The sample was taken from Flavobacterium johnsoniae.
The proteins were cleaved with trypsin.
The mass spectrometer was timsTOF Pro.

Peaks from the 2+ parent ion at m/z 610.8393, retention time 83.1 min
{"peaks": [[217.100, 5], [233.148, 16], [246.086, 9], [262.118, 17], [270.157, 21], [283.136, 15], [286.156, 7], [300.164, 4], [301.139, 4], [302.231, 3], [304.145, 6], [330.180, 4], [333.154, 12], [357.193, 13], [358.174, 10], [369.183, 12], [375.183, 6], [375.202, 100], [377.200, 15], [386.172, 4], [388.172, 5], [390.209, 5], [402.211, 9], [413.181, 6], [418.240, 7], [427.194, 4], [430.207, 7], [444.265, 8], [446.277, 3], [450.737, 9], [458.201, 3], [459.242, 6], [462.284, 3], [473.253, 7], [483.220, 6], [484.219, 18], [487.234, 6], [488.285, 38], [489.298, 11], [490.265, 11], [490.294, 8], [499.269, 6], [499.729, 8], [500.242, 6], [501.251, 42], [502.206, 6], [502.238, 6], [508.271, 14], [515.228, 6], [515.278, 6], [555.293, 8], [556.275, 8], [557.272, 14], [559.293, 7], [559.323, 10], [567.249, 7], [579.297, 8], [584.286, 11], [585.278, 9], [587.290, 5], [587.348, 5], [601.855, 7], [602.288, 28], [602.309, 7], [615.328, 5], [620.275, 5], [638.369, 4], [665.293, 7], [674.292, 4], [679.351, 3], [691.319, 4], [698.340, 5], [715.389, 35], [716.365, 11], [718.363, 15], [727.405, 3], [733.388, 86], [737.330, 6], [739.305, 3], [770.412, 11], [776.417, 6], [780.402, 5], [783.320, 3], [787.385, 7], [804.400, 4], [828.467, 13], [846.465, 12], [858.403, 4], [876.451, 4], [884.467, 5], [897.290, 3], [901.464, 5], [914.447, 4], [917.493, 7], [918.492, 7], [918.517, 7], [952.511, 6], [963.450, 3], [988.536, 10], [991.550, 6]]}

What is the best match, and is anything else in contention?
NFLIPQGFATL - 0.99

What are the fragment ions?
y2 = 233.148; y5 = 508.271; y7 = 733.388; y8 = 846.465; b2 = 262.118; b3 = 375.202; b4 = 488.285; b7 = 770.412; b8 = 917.493; b9 = 988.536; y5-H2O = 490.265; y7-H2O = 715.389; y7-NH3 = 716.365; y8-H2O = 828.467; b3-H2O = 357.193; b3-NH3 = 358.174; internal QGF = 333.154; internal PQGF = 430.207; internal PQGFAT = 602.288; b8+i = 918.492